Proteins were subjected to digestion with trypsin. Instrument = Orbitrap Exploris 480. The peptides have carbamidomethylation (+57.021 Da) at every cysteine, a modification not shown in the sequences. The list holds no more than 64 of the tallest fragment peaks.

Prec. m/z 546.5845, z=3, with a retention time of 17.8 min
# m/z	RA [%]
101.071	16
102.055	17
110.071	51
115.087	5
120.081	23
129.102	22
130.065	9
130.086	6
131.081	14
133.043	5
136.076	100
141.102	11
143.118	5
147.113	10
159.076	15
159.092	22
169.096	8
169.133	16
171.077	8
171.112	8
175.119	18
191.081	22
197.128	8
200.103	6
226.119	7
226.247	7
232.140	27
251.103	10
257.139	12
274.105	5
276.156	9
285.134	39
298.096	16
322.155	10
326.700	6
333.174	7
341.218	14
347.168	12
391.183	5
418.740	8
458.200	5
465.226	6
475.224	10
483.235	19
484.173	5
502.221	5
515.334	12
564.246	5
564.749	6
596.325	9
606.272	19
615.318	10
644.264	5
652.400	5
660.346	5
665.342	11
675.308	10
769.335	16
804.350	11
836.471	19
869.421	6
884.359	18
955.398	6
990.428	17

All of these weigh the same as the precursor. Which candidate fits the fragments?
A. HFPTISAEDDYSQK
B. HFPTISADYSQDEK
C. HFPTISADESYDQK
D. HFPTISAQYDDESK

B. How many b and y ions does each candidate match? 6 for A, 10 for B, 8 for C and 6 for D.

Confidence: 0.99
Labelled peaks: 101.071 = imm(Q) | 102.055 = imm(E) | 110.071 = imm(H) | 120.081 = imm(F) | 129.102 = y1-H2O | 130.086 = y1-NH3 | 131.081 = int(SA-CO) | 136.076 = imm(Y) | 147.113 = y1 | 159.076 = int(SA) | 251.103 = int(YS) | 257.139 = a2 | 274.105 = int(SAD) | 276.156 = y2 | 285.134 = b2 | 333.174 = b6-H2O^2 | 391.183 = y3 | 465.226 = b4-H2O | 483.235 = b4 | 606.272 = y5 | 665.342 = b6-H2O | 769.335 = y6 | 869.421 = b8 | 884.359 = y7 | 955.398 = y8